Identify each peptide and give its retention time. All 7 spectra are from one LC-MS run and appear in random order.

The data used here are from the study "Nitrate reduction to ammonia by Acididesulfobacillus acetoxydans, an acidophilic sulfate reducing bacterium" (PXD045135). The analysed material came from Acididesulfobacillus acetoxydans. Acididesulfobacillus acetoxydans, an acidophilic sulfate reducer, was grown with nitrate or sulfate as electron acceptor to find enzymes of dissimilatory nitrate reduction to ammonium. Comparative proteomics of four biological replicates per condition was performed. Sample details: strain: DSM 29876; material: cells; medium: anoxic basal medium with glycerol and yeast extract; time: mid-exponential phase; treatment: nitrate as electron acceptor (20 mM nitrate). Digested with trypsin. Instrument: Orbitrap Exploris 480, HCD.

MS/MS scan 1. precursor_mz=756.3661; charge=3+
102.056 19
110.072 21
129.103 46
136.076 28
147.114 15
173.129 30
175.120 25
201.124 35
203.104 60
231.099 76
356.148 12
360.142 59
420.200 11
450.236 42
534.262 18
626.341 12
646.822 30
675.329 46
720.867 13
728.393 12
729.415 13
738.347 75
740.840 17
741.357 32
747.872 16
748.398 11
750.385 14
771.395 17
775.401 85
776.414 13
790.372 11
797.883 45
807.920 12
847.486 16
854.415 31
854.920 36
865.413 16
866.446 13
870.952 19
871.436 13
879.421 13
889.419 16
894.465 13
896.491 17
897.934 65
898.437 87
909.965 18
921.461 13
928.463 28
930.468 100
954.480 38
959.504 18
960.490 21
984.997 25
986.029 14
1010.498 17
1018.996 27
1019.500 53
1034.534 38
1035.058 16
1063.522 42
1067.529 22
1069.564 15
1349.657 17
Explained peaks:
y1	175.120
y8	930.468
y9	1067.529
y9²⁺	534.262
y11²⁺	646.822
y12	1349.657
y12²⁺	675.329
y13²⁺	740.840
y14²⁺	797.883
y15²⁺	854.415
y16²⁺	897.934
y17²⁺	954.480
y18²⁺	1018.996
b2	231.099
b3	360.142
y16-NH3²⁺	889.419
y18-NH3²⁺	1010.498
a2	203.104
int GPQH	420.200
imm E	102.056
imm H	110.072
y15²⁺ isotope	854.920
y16²⁺ isotope	898.437
y18²⁺ isotope	1019.500
Peptide: TEELSLNMGPQHPSMHGVFR (confident, 99%)
tR = 26.7 min

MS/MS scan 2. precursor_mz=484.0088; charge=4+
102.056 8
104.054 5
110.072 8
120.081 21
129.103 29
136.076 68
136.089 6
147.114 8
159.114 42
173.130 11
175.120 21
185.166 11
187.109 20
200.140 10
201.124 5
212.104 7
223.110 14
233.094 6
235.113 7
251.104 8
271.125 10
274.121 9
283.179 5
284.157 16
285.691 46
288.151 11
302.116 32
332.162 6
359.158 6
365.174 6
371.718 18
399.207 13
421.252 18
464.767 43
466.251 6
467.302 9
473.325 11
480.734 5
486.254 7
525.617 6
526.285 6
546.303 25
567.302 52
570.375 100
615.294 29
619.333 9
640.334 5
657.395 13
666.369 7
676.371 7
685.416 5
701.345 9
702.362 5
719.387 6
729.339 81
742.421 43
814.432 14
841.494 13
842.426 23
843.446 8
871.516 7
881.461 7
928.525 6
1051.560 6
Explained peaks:
y1	175.120
y4	473.325
y5	570.375
y5²⁺	285.691
y7	742.421
y7²⁺	371.718
y8	841.494
y8²⁺	421.252
y9	928.525
y9²⁺	464.767
y10²⁺	546.303
b2	288.151
b4	486.254
b5	615.294
b6	729.339
b6²⁺	365.174
b7	842.426
y3-NH3²⁺	200.140
y15-H2O²⁺	814.432
b2-NH3	271.125
b4-NH3²⁺	235.113
a6	701.345
int SV-CO	159.114
int SV	187.109
int YS-CO	223.110
int YS-H2O	233.094
int YS	251.104
int PGK	283.179
int SVGD	359.158
imm E	102.056
imm M	104.054
imm Y	136.076
Peptide: MRPTENIYSVGDPGKIR (confident, 99%)
tR = 17.6 min

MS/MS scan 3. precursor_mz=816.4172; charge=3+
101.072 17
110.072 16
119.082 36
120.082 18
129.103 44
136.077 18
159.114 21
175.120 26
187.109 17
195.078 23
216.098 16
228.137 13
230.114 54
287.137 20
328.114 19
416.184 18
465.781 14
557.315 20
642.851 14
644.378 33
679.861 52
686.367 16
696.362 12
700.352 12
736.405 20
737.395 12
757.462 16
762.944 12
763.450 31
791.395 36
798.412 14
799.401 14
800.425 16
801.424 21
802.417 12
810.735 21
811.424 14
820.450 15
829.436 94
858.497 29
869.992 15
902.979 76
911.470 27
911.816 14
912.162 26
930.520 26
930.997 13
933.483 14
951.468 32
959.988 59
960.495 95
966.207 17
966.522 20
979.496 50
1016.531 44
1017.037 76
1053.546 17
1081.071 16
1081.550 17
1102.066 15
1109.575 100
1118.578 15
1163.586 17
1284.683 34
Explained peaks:
y1	175.120
y4	557.315
y5	686.367
y11²⁺	679.861
y12²⁺	736.405
y14²⁺	829.436
y15²⁺	902.979
y16²⁺	959.988
y17²⁺	1016.531
y18²⁺	1081.071
y19²⁺	1109.575
b2	230.114
b3	287.137
b4	416.184
y7-NH3	911.470
y16-NH3²⁺	951.468
precursor-NH3³⁺	810.735
int LN	228.137
imm Q	101.072
imm F	120.082
y16²⁺ isotope	960.495
y17²⁺ isotope	1017.037
Peptide: TQGELNFGELPSFVLEEPRER (confident, 99%)
tR = 37.6 min

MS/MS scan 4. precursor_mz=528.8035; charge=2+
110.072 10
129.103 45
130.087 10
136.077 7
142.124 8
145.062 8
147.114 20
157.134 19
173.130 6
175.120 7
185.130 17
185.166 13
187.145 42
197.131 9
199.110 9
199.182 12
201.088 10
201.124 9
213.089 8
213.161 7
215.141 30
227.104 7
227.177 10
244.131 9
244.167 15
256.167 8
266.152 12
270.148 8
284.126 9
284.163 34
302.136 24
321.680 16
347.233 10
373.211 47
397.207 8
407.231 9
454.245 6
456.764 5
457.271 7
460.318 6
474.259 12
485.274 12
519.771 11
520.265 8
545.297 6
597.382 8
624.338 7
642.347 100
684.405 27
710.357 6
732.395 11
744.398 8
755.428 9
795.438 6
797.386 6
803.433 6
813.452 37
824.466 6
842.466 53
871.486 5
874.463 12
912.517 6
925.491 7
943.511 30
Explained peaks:
y1	147.114
y3	373.211
y4	474.259
y5	545.297
y6	642.347
y6²⁺	321.680
y7	755.428
y8	842.466
y9	943.511
b2	215.141
b7	684.405
y1-H2O	129.103
y1-NH3	130.087
y6-H2O	624.338
y8-H2O	824.466
b2-H2O	197.131
b3-H2O	284.163
a2	187.145
int SL-CO	173.130
int TP	199.110
int SL	201.124
int PE	227.104
int PAT	270.148
Peptide: ITSLPATPEK (confident, 99%)
Probable co-eluting peptide: SGVESHLSLK/2 at m/z 528.79, with b2 145.062, b3 244.131, y3 347.233, y4 460.318, b8 797.386, y7 813.452, y8 912.517
tR = 12.4 min

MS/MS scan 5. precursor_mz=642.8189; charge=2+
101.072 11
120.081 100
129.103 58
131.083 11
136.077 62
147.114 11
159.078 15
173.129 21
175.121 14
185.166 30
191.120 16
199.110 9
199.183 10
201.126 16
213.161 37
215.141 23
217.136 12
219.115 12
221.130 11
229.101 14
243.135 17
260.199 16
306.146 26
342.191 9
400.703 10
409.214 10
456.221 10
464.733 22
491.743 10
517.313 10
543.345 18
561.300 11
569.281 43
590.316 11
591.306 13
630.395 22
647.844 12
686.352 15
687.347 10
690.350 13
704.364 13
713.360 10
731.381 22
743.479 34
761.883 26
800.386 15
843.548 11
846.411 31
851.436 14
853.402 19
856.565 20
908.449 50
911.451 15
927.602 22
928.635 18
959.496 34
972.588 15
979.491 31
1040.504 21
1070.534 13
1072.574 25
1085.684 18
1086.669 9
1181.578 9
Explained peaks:
y1	147.114
y6	590.316
y7	704.364
y8	851.436
y9	908.449
y10	979.491
b2	159.078
b3	306.146
y1-H2O	129.103
y7-H2O	686.352
y7-NH3	687.347
a2	131.083
imm F	120.081
Peptide: SAFAGFNGSELGK (confident, 99%)
Probable co-eluting peptide: LRSEEANQAALLLDRVK/3 at m/z 642.70, with y4 517.313, y5 630.395, y6 743.479, y7 856.565, y8 927.602, b10 1070.534
tR = 24.7 min

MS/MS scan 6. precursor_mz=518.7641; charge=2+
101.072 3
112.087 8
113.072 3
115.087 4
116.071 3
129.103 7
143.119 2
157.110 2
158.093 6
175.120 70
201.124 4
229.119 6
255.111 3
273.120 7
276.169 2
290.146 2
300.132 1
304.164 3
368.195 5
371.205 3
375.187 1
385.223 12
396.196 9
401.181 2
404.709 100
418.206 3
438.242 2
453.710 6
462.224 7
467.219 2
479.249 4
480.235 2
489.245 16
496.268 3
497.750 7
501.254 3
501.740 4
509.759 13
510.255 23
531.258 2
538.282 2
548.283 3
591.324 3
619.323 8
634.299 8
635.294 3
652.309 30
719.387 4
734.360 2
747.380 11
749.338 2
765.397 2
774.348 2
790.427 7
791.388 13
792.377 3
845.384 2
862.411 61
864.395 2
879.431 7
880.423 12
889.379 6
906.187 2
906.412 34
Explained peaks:
y1	175.120
y2	290.146
y3	418.206
y4	489.245
y5	652.309
y6²⁺	404.709
y7²⁺	462.224
b2	229.119
b3	385.223
b4	548.283
b5	619.323
b6	747.380
b7	862.411
y1-H2O	157.110
y1-NH3	158.093
y2-NH3	273.120
y3-NH3	401.181
y5-H2O	634.299
y6-NH3	791.388
y6-NH3²⁺	396.196
y7-NH3	906.412
y7-NH3²⁺	453.710
b3-NH3	368.195
b4-NH3	531.258
b7-NH3	845.384
a2	201.124
a5	591.324
a6	719.387
precursor-H2O²⁺	509.759
precursor-NH3²⁺	510.255
imm Q	101.072
imm R-NH3	112.087
Peptide: IDRYAQDR (confident, 99%)
tR = 5.6 min

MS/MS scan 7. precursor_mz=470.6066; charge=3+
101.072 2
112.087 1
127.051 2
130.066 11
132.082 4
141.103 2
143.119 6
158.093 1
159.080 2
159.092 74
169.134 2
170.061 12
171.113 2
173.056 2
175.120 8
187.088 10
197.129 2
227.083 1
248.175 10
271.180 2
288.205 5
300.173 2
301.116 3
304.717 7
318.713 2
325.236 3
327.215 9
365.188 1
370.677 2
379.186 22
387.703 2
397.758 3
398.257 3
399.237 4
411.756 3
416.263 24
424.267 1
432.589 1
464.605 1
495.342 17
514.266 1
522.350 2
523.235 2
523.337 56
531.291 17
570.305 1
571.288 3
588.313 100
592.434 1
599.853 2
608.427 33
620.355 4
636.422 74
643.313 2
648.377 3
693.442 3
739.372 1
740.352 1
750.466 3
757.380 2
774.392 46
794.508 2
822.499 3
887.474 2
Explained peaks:
y1	175.120
y2	288.205
y3	416.263
y4	531.291
y5	588.313
y6	774.392
y6²⁺	387.703
y7	887.474
y10²⁺	620.355
b2	171.113
b3	327.215
b4	424.267
b5	523.337
b6	636.422
b6²⁺	318.713
b7	822.499
b7²⁺	411.756
y1-NH3	158.093
y2-NH3	271.180
y3-NH3	399.237
y4-NH3	514.266
y5-H2O	570.305
y5-NH3	571.288
y6-NH3²⁺	379.186
a2	143.119
a5	495.342
a6	608.427
a7	794.508
precursor-H2O³⁺	464.605
int PV-CO	169.134
int GD	173.056
int PV	197.129
int LW	300.173
int GDQ	301.116
imm Q	101.072
imm R-NH3	112.087
imm W	159.092
Peptide: GIRPVLWGDQLR (confident, 99%)
tR = 25.7 min